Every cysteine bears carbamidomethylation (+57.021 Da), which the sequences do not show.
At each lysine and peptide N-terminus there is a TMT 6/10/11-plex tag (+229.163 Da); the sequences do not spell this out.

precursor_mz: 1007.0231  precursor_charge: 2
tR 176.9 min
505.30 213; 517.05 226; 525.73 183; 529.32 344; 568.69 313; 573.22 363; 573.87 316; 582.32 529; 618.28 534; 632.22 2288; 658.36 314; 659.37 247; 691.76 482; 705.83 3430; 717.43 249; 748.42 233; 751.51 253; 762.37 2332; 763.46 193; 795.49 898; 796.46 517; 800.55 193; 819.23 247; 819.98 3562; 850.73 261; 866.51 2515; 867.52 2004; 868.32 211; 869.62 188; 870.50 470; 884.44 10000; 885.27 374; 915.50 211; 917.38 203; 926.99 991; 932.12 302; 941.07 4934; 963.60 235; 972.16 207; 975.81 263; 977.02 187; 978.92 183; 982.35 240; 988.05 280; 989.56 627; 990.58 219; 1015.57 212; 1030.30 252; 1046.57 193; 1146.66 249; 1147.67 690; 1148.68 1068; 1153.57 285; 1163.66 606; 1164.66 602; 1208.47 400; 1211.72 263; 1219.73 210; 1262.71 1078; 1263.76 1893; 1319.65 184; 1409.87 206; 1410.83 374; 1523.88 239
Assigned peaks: {"y6+": 751.51, "y10+": 1147.67, "b3+": 529.32, "b4+": 658.36, "b5+": 795.49, "b6+": 866.51, "b9+": 1163.66, "b10+": 1262.71, "b10++": 632.22, "b11+": 1409.87, "b11++": 705.83, "b12++": 762.37, "b14++": 884.44, "b5+ isotope": 796.46}
Interpretation: VAEEHAPSIVFIDEID (almost certain, 99%)
Precursor mass error: +0.6 ppm
Backbone bonds with an ion: 9 of 15
Taxon: Homo sapiens
Neutral mass: 2012.032 Da
Specificity: one end was not made by the enzyme
Order not fixed by the main ion series: V1-E3, P7-I9, D13-E14, I15-D16

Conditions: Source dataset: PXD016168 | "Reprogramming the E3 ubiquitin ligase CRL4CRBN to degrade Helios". The sample was sourced from Homo sapiens. Recorded for this sample: run type: fraction series; strain: Jurkat; material: cells; health: T-cell acute lymphoblastic leukemia cell line; time: 4 hours; tmt channels: vehicle (DMSO) x3, ALV1 1 µM, ALV2 1 µM; fraction: 22. Protease: trypsin. MS instrument: Orbitrap Fusion Lumos | fragmentation: CID. The fragment scans are low resolution (about ±0.5 m/z).